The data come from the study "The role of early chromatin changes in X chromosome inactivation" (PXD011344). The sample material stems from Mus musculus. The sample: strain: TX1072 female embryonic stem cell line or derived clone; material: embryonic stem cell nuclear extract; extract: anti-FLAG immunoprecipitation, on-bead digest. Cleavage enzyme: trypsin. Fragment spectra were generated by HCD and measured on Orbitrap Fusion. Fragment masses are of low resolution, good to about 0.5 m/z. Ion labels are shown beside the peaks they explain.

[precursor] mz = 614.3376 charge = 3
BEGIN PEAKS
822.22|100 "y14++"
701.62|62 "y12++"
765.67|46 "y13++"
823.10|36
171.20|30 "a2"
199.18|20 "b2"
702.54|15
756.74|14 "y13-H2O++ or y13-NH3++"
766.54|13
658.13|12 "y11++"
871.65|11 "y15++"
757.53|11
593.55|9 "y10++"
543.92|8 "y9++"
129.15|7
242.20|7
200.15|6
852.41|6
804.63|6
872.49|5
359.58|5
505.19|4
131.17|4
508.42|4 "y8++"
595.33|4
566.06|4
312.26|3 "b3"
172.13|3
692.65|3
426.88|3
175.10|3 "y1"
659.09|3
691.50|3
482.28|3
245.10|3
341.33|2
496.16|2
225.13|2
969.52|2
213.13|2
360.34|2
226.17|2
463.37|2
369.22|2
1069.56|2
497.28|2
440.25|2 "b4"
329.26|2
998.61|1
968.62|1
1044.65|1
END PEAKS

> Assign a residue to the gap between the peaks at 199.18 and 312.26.
The spacing of 113.08 matches leucine or isoleucine (L/I), whose residue mass is 113.08.

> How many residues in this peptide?
A total of 16 residues.

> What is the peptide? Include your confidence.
{"VVLQSEVASLRQNNQR": "almost certain"}

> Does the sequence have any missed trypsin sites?
It contains 1, located after R11.